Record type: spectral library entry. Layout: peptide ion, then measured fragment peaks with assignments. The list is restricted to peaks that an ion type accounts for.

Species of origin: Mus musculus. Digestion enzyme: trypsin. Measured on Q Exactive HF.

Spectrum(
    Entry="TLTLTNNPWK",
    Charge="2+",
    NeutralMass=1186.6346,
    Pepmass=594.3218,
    mz=np.array([84.081, 86.097, 129.102, 130.087, 147.113, 187.144, 197.128, 215.139, 216.098, 256.144, 284.139, 298.178, 316.185, 333.192, 430.244, 527.259, 544.281, 641.310, 658.335, 759.380, 872.457, 956.483, 973.504]),
    I=np.array([42, 320, 45, 45, 45, 999, 27, 292, 28, 59, 112, 73, 31, 59, 243, 48, 39, 14, 62, 169, 61, 17, 173]),
    annotation=["imm K-NH3", "imm L/I", "y1-H2O", "y1-NH3", "y1", "a2", "b2-H2O", "b2", "TN internal", "PW-CO internal", "PW internal", "b3-H2O", "b3", "y2", "y3", "y4-NH3", "y4", "y5-NH3", "y5", "y6", "y7", "y8-NH3", "y8"]
)
Confidence: very strong, 99%

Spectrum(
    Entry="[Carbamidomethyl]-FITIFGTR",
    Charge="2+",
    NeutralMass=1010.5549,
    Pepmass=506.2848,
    mz=np.array([86.097, 120.081, 158.093, 175.119, 177.102, 187.145, 205.097, 215.139, 259.141, 290.187, 316.162, 318.180, 333.191, 401.221, 419.229, 463.230, 480.257, 593.341, 676.384, 694.389, 789.460, 807.470]),
    I=np.array([232, 95, 44, 94, 999, 57, 16, 54, 28, 490, 36, 33, 41, 54, 11, 97, 141, 129, 12, 689, 30, 97]),
    annotation=["imm L/I", "imm F", "y1-NH3", "y1", "a1", "IT-CO internal", "b1", "IT internal", "y2-NH3", "a2", "y3-NH3", "b2", "y3", "b3-H2O", "b3", "y4-NH3", "y4", "y5", "y6-H2O", "y6", "y7-H2O", "y7"]
)
Confidence: strong, 85%